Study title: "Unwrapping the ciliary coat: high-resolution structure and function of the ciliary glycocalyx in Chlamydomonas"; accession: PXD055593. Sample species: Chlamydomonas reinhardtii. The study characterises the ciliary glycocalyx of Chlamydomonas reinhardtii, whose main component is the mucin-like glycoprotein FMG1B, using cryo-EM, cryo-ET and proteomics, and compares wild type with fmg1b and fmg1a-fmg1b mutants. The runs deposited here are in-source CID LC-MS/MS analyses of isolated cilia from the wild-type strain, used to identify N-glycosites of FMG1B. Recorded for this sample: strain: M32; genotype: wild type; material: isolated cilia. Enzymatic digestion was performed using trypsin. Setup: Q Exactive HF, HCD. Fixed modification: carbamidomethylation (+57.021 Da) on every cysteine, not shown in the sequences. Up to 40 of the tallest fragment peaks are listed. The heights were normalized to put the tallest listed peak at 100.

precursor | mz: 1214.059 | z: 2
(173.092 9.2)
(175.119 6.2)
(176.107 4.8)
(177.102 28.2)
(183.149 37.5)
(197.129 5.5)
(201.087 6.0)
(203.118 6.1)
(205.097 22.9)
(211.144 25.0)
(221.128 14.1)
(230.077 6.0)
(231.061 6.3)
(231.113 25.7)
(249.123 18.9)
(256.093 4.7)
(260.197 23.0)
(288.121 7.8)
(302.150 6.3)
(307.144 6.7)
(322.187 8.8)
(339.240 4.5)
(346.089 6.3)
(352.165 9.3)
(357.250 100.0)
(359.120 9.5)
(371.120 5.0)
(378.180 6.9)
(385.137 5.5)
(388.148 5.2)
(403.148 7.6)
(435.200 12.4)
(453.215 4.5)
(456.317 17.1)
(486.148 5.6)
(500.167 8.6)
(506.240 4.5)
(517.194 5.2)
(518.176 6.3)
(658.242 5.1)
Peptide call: GFFTADDDSAELSANDEWVPLK (90%)
Mods: none; Formula: C108H155N25O39; Intensity explained: 82%; Source protein: Flagellar radial spoke protein 6 (RSP6, Q01657); Protein positions: 268-289; Protein's organism: Chlamydomonas reinhardtii; Measured neutral mass: 2426.103 Da; Residues the ladder does not order: G1-F2, A5-W18, L21-K22
Explained peaks:
(173.092 9.2) = int. TA
(175.119 6.2) = ?
(176.107 4.8) = ?
(177.102 28.2) = a2
(183.149 37.5) = int. PL-28
(197.129 5.5) = int. VP
(201.087 6.0) = int. AE
(203.118 6.1) = ?
(205.097 22.9) = b2
(211.144 25.0) = int. PL
(221.128 14.1) = int. FT-28
(230.077 6.0) = int. ND
(231.061 6.3) = int. DD
(231.113 25.7) = int. FT-18
(249.123 18.9) = int. FT
(256.093 4.7) = ?
(260.197 23.0) = y2
(288.121 7.8) = int. TAD
(302.150 6.3) = ?
(307.144 6.7) = ?
(322.187 8.8) = ?
(339.240 4.5) = y3-18
(346.089 6.3) = int. DDD
(352.165 9.3) = b3
(357.250 100.0) = y3
(359.120 9.5) = int. NDE
(371.120 5.0) = ?
(378.180 6.9) = ?
(385.137 5.5) = ?
(388.148 5.2) = int. SAND
(403.148 7.6) = int. TADD
(435.200 12.4) = b4-18
(453.215 4.5) = b4
(456.317 17.1) = y4
(486.148 5.6) = ?
(500.167 8.6) = ?
(506.240 4.5) = b5-18
(517.194 5.2) = ?
(518.176 6.3) = ?
(658.242 5.1) = ?